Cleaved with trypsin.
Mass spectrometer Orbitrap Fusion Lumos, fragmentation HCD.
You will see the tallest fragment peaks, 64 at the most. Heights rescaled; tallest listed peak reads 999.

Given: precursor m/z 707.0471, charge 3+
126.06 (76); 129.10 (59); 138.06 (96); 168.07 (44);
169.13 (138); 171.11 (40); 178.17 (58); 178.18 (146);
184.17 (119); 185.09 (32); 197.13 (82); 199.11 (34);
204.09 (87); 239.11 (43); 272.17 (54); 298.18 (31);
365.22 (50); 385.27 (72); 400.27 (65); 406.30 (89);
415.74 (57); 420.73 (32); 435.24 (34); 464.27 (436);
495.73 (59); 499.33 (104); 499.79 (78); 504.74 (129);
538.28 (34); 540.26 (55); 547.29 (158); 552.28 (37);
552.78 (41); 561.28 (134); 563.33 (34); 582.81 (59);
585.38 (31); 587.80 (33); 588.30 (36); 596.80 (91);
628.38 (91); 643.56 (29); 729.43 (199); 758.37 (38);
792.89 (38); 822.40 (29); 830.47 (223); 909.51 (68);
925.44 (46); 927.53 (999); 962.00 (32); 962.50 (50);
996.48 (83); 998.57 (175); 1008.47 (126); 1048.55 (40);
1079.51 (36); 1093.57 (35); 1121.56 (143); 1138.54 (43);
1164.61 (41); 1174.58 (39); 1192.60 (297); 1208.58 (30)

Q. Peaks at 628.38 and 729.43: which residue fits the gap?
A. Peak-to-peak difference 101.05; matches threonine (T), residue mass 101.05.

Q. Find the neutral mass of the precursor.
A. It is 2118.119 Da, since (m/z − 1.00728) × 3 gives that value.

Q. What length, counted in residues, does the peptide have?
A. 20 residues in total.

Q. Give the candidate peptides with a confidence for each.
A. {"PVTHKGDESGLAPTTEVKPR": "99%"}

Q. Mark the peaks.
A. a2 = 169.13; internal-GL = 171.11; b2 = 197.13; internal-PT = 199.11; internal-TH = 239.11; y2 = 272.17; b3 = 298.18; y6 2+ = 365.22; y3 = 400.27; y7 2+ = 415.74; b4 = 435.24; y8 2+ = 464.27; b10-H2O 2+ = 495.73; y4 = 499.33; y9 2+ = 499.79; b10 2+ = 504.74; b11-H2O 2+ = 552.28; b11-H2O 2+ M+1 = 552.78; b11 2+ = 561.28; b5 = 563.33; b12-H2O 2+ = 587.80; b12-H2O 2+ M+1 = 588.30; b12 2+ = 596.80; y5 = 628.38; y6 = 729.43; y7 = 830.47; y8-H2O = 909.51; y8 = 927.53; y18 2+ = 962.00; y18 2+ M+1 = 962.50; y9 = 998.57; b10 = 1008.47; a11 = 1093.57; b11 = 1121.56; a12 = 1164.61; b12-H2O = 1174.58; b12 = 1192.60